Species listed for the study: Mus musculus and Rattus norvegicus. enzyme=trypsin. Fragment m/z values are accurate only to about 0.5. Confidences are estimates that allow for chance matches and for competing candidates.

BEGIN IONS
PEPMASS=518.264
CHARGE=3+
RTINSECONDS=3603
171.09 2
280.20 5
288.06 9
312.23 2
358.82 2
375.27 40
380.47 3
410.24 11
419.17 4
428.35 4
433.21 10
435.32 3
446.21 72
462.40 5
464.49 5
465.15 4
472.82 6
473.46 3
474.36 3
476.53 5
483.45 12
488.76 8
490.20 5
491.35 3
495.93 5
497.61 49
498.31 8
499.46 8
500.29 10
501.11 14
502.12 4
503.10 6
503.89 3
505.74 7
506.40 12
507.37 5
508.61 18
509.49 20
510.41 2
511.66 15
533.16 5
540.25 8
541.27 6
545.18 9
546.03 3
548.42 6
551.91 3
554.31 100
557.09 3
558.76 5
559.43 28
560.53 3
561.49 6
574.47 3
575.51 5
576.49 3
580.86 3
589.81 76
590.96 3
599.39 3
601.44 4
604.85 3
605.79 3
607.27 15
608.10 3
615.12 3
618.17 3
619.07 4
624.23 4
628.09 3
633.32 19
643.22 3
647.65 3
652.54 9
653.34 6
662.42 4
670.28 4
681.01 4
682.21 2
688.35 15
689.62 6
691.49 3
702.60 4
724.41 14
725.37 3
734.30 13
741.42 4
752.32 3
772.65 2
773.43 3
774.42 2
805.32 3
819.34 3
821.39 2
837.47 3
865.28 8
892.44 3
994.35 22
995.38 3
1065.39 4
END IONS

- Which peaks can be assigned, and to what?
  y2 at 288.06, y3 at 375.27, y4 at 446.21, y5 at 559.43, y6 at 688.35, y7 at 819.34, y7^2 at 410.24, b6 at 734.30, b7 at 865.28, b7^2 at 433.21, b8 at 994.35, b8^2 at 497.61, b9^2 at 554.31, b10^2 at 589.81, b9-H2O^2 at 545.18, b11^2 or y11-H2O^2 at 633.32, y5 M+1 at 560.53, b8 M+1 at 995.38

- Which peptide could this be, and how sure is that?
  IRGDYEMEIASLR (0.99)

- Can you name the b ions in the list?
  b6, b7, b8, b9 and b10.